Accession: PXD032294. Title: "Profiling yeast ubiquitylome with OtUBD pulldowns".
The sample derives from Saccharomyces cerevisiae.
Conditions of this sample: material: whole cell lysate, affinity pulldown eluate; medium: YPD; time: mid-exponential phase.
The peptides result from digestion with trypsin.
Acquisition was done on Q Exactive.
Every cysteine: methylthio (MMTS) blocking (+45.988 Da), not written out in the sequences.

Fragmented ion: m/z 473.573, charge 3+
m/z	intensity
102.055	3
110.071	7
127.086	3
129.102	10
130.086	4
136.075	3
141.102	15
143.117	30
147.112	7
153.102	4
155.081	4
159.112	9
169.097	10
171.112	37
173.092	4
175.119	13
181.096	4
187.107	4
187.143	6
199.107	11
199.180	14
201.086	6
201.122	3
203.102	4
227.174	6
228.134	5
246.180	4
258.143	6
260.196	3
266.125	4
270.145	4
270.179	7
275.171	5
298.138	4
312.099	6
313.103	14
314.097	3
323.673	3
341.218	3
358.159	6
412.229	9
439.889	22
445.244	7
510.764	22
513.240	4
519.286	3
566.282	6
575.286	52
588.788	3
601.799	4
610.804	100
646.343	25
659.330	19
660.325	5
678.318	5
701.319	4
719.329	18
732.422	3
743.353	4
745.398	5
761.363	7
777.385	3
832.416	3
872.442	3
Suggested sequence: TPAEMSRPATTTR 99%
Elemental formula: C57H99N19O21S
Matched intensity: 58%
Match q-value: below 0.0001
Stretches of unproven order: S6-T12
Fragment annotation:
102.055	3	immonium E
110.071	7	n/a
127.086	3	n/a
129.102	10	n/a
130.086	4	n/a
136.075	3	n/a
141.102	15	internal-PA-CO
143.117	30	n/a
147.112	7	n/a
153.102	4	n/a
155.081	4	internal-AT-H2O
159.112	9	n/a
169.097	10	internal-PA
171.112	37	a2
173.092	4	internal-AT
175.119	13	y1
181.096	4	b2-H2O
187.107	4	n/a
187.143	6	n/a
199.107	11	b2
199.180	14	n/a
201.086	6	internal-AE
201.122	3	n/a
203.102	4	internal-TT
227.174	6	n/a
228.134	5	n/a
246.180	4	n/a
258.143	6	n/a
260.196	3	n/a
266.125	4	n/a
270.145	4	b3
270.179	7	n/a
275.171	5	n/a
298.138	4	internal-PAE
312.099	6	n/a
313.103	14	n/a
314.097	3	n/a
323.673	3	n/a
341.218	3	n/a
358.159	6	n/a
412.229	9	internal-SRPA
439.889	22	y12^3+
445.244	7	y8^2+
510.764	22	y9^2+
513.240	4	b10-NH3^2+
519.286	3	n/a
566.282	6	y10-H2O^2+
575.286	52	y10^2+
588.788	3	n/a
601.799	4	y11-H2O^2+
610.804	100	y11^2+
646.343	25	n/a
659.330	19	y12^2+
660.325	5	n/a
678.318	5	n/a
701.319	4	n/a
719.329	18	n/a
732.422	3	n/a
743.353	4	n/a
745.398	5	n/a
761.363	7	n/a
777.385	3	n/a
832.416	3	n/a
872.442	3	n/a